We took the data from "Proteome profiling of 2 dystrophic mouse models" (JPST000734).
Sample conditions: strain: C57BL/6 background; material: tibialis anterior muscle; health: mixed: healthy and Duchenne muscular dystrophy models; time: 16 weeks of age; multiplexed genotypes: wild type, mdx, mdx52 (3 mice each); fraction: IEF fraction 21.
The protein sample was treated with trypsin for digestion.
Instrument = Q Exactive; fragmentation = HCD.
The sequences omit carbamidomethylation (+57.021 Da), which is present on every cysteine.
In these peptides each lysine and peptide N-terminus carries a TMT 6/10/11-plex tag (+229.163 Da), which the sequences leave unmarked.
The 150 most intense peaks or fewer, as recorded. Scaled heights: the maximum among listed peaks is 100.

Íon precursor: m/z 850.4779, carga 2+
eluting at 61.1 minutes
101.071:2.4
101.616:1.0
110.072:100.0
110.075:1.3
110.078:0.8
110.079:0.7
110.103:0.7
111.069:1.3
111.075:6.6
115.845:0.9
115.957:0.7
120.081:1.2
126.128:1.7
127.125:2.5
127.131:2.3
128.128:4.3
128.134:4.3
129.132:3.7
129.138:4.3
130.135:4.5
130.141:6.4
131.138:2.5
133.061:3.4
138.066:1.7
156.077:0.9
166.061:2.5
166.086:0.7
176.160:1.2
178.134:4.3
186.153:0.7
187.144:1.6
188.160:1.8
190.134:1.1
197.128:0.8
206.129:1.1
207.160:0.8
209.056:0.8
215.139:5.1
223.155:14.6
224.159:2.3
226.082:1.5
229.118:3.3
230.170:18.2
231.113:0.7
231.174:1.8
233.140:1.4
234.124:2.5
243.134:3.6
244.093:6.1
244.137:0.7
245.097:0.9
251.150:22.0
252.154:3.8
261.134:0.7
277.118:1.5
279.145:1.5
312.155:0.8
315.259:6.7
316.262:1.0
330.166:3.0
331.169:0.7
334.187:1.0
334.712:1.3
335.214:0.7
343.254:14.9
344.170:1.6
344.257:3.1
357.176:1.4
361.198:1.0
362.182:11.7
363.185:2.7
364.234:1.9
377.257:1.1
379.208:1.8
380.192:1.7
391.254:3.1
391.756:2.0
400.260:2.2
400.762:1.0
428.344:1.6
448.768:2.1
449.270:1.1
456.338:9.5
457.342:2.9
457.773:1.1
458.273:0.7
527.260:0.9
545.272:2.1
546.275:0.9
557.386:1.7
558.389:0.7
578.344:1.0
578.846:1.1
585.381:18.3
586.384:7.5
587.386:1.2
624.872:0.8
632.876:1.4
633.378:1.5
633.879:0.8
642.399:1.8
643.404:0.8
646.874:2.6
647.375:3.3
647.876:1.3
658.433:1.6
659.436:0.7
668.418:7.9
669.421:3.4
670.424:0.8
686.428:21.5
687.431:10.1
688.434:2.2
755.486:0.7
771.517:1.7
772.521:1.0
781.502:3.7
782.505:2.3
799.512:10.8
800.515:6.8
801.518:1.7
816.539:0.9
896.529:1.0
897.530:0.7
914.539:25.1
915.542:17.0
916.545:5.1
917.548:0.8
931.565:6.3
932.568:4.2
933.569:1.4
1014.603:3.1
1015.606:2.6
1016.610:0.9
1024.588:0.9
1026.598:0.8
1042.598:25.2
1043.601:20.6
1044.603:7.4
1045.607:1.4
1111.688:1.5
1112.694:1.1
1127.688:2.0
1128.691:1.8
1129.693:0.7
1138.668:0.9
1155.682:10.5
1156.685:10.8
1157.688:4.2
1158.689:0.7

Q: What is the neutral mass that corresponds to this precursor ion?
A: 1698.941 Da, where the mass equals 2 times (m/z − 1.00728).

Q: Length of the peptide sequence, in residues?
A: 12 residues long.

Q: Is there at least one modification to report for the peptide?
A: Negative.

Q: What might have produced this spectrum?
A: LLETIDQLHLEF
Posterior probability: 99%

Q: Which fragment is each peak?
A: {"101.071": "imm Q", "110.072": "imm H", "120.081": "imm F", "126.128": "tag reporter", "127.125": "tag reporter", "127.131": "tag reporter", "128.128": "tag reporter", "128.134": "tag reporter", "129.132": "tag reporter", "129.138": "tag reporter", "130.135": "tag reporter", "130.141": "tag reporter", "131.138": "tag reporter", "166.086": "y(1)", "187.144": "internal TI-CO", "197.128": "internal TI-H2O", "215.139": "internal TI", "223.155": "internal LH-CO", "224.159": "internal LH-CO M+1", "229.118": "internal ID", "230.170": "cleaved tag", "231.174": "cleaved tag M+1", "243.134": "internal LE", "244.093": "internal DQ", "244.137": "internal LE M+1", "245.097": "internal DQ M+1", "251.150": "internal LH", "252.154": "internal LH M+1", "277.118": "y(2)-H2O", "312.155": "internal TID-H2O", "315.259": "a(1)", "316.262": "a(1) M+1", "330.166": "internal TID", "331.169": "internal TID M+1", "343.254": "b(1)", "344.257": "b(1) M+1", "357.176": "internal IDQ", "362.182": "internal HLE-H2O", "363.185": "internal HLE-H2O M+1", "364.234": "internal LHL", "379.208": "internal QLH", "380.192": "internal HLE", "428.344": "a(2)", "456.338": "b(2)", "457.342": "b(2) M+1", "527.260": "y(4)-H2O", "545.272": "y(4)", "546.275": "y(4) M+1", "557.386": "a(3)", "558.389": "a(3) M+1", "585.381": "b(3)", "586.384": "b(3) M+1", "587.386": "b(3) M+2", "646.874": "b(9)++", "647.375": "b(9)++ M+1", "647.876": "b(9)++ M+2", "658.433": "a(4)", "659.436": "a(4) M+1", "668.418": "b(4)-H2O", "669.421": "b(4)-H2O M+1", "670.424": "b(4)-H2O M+2", "686.428": "b(4)", "687.431": "b(4) M+1", "688.434": "b(4) M+2", "771.517": "a(5)", "772.521": "a(5) M+1", "781.502": "b(5)-H2O", "782.505": "b(5)-H2O M+1", "799.512": "b(5)", "800.515": "b(5) M+1", "801.518": "b(5) M+2", "896.529": "b(6)-H2O", "897.530": "b(6)-H2O M+1", "914.539": "b(6)", "915.542": "b(6) M+1", "916.545": "b(6) M+2", "917.548": "b(6) M+3", "1014.603": "a(7)", "1015.606": "a(7) M+1", "1016.610": "a(7) M+2", "1024.588": "b(7)-H2O", "1042.598": "b(7)", "1043.601": "b(7) M+1", "1044.603": "b(7) M+2", "1045.607": "b(7) M+3", "1127.688": "a(8)", "1128.691": "a(8) M+1", "1129.693": "a(8) M+2", "1155.682": "b(8)", "1156.685": "b(8) M+1", "1157.688": "b(8) M+2", "1158.689": "b(8) M+3"}

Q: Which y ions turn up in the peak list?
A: y1 and y4.